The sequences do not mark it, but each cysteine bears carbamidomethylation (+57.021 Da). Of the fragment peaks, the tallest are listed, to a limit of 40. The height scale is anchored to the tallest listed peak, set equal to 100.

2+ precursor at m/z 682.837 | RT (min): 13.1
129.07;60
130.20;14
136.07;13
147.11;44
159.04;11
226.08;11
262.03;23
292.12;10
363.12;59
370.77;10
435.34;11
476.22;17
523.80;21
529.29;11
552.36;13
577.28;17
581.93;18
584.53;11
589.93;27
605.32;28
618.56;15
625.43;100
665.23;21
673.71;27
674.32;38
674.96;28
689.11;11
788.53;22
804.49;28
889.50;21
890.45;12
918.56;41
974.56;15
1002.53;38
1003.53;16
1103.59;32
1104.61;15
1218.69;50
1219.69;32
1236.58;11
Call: DASQRTETITDK
Est. probability: 0.99
PTMs: none | Molecular formula: C54H93N17O24 | Backbone bonds with an ion: 7 of 11 | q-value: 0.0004 | Observed mass: 1363.659 Da | Residues the ladder does not order: S3-E7
Peak labels:
y1 147.11
y2 262.03
y3 363.12
y4 476.22
y5 577.28
y10++ 589.93
y11++ 625.43
b7 788.53
b8 889.50
b9 1002.53
b10 1103.59
b10++ 552.36
b11 1218.69
y1-H2O 129.07
a2 159.04
parent-H2O++ 674.32
b8 iso1 890.45
b9 iso1 1003.53
b10 iso1 1104.61
b11 iso1 1219.69

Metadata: Derived from Methylorubrum extorquens PA1. Sample details: strain: PA1; material: bacterial cells; setting: in planta (Arabidopsis thaliana phyllosphere). Enzyme: trypsin. These are HCD spectra acquired on Orbitrap Fusion. Fragment m/z values are accurate only to about 0.5.